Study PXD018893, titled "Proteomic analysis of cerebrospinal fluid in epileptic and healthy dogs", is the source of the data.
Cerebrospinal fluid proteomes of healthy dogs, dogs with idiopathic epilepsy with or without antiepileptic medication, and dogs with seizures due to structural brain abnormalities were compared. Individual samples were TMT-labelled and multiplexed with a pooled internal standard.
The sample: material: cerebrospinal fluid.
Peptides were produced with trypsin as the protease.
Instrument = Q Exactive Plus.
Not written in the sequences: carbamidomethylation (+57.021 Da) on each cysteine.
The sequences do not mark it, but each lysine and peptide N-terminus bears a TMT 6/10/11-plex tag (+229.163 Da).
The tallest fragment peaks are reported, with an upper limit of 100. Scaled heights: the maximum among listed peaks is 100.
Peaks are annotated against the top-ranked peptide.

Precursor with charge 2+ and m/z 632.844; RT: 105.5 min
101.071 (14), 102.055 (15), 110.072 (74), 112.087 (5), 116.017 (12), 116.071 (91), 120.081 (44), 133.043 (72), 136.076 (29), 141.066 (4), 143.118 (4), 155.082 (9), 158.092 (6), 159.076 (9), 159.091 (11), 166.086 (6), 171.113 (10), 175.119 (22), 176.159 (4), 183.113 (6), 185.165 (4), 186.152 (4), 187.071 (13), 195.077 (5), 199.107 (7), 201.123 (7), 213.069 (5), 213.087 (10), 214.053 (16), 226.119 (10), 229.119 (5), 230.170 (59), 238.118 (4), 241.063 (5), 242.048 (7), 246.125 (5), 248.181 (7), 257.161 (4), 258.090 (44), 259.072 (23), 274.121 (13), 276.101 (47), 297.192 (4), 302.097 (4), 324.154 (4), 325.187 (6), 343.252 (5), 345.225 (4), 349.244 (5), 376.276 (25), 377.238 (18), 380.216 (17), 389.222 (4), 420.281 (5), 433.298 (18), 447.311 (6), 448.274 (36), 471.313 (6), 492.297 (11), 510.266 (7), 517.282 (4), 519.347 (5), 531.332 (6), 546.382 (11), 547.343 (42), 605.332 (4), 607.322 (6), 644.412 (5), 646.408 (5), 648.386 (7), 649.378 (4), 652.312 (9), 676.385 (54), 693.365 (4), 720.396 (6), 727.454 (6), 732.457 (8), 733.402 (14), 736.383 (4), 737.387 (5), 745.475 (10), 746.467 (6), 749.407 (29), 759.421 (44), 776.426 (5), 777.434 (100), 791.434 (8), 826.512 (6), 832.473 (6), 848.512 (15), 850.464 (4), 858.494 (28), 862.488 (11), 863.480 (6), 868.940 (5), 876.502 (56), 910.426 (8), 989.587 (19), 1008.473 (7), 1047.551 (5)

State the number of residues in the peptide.
Residues: 9.

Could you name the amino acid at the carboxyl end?
Proline, i.e. P.

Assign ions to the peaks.
116.071 y1, 276.101 y2, 377.238 b1, 448.274 b2, 547.343 b3, 676.385 b4, 777.434 b5, 876.502 b6, 989.587 b7, 258.090 y2-18, 759.421 b5-18, 858.494 b6-18, 349.244 a1, 420.281 a2, 519.347 a3, 848.512 a6, 102.055 immonium E, 120.081 immonium F, 133.043 immonium C(cam), 230.170 tag ion

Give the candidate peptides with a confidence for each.
FAVETVICP (very strong)